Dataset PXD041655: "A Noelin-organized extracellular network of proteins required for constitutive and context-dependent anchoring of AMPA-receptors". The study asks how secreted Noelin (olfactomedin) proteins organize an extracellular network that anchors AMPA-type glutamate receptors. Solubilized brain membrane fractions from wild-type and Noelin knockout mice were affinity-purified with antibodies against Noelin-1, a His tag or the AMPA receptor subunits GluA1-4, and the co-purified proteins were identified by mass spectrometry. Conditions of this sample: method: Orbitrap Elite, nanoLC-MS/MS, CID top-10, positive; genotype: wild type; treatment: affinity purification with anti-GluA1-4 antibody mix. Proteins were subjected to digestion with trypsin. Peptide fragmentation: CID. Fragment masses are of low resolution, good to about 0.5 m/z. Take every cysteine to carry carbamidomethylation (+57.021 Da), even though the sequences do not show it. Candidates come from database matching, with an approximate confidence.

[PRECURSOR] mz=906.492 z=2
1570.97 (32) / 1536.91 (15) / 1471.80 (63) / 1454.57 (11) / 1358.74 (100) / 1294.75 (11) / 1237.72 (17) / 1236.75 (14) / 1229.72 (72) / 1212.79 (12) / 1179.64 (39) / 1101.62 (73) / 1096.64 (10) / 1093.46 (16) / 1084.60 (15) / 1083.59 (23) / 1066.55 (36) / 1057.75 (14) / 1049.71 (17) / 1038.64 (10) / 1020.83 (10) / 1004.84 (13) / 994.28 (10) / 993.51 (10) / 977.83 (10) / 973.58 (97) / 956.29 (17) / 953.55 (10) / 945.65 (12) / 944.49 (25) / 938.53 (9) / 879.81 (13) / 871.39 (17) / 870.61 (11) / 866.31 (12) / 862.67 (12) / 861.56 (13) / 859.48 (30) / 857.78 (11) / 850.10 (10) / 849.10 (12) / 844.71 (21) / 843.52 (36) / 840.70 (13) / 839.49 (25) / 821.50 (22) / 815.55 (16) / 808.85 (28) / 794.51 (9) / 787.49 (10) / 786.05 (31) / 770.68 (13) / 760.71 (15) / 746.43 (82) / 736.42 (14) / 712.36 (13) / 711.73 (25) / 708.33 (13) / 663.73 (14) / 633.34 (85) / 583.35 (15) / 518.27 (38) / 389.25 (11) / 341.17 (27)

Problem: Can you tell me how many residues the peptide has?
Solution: Residues: 15.

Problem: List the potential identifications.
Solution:
- LQVIEQQNIIDELTR (prob. 99%)

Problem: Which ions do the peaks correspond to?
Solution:
  341.17 b3+
  389.25 y3+
  518.27 y4+
  583.35 b5+
  633.34 y5+
  736.42 y12++
  746.43 y6+
  786.05 y13++
  821.50 b7-H2O+
  839.49 b7+
  859.48 y7+
  953.55 b8+
  973.58 y8+
  1038.64 a9+
  1066.55 b9+
  1083.59 y9-H2O+
  1101.62 y9+
  1179.64 b10+
  1229.72 y10+
  1294.75 b11+
  1358.74 y11+
  1471.80 y12+
  1536.91 b13+
  1570.97 y13+